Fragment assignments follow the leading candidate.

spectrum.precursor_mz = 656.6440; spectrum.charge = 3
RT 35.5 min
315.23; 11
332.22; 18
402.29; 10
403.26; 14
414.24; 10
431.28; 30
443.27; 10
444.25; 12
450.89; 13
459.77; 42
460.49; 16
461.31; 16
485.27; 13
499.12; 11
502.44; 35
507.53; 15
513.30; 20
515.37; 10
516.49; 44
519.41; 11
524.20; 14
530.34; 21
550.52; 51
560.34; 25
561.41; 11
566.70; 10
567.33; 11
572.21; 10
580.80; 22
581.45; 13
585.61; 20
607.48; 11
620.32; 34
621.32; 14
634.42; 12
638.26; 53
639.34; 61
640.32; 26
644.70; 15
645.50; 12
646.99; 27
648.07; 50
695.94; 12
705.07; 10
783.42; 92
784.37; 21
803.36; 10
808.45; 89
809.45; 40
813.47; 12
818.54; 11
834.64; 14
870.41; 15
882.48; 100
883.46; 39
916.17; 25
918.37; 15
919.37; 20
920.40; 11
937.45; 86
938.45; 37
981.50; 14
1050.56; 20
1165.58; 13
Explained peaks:
| m/z | ion |
|---|---|
| 315.23 | y3-H2O |
| 402.29 | b6^2 |
| 443.27 | y4-H2O |
| 444.25 | y4-NH3 |
| 459.77 | b7^2 |
| 516.49 | b8^2 |
| 560.34 | y5 |
| 561.41 | y5+i |
| 580.80 | b9^2 |
| 695.94 | b11-H2O^2 |
| 705.07 | b11^2 |
| 803.36 | b6 |
| 808.45 | y7 |
| 809.45 | y7+i |
| 818.54 | b13^2 |
| 834.64 | y14^2 |
| 916.17 | y15^2 |
| 918.37 | b7 |
| 937.45 | y8 |
| 938.45 | y8+i |
| 1050.56 | y9 |
| 1165.58 | y10 |
Proposed sequence: HYKDMQDIEFTVQEGK [99%]
Modified residues: none; Formula: C86H130N22O29S; Precursor error: +0.4 ppm; Explained intensity: 36%; Bonds covered: 8 of 15; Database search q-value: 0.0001

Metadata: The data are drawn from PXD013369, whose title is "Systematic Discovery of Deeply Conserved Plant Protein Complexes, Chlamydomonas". The sample was prepared from Chlamydomonas reinhardtii. Sample details: run type: fraction series; material: whole cells; fraction: 50. Proteins were digested with trypsin. Dissociation method: CID. Fragment tolerance: 0.5 m/z.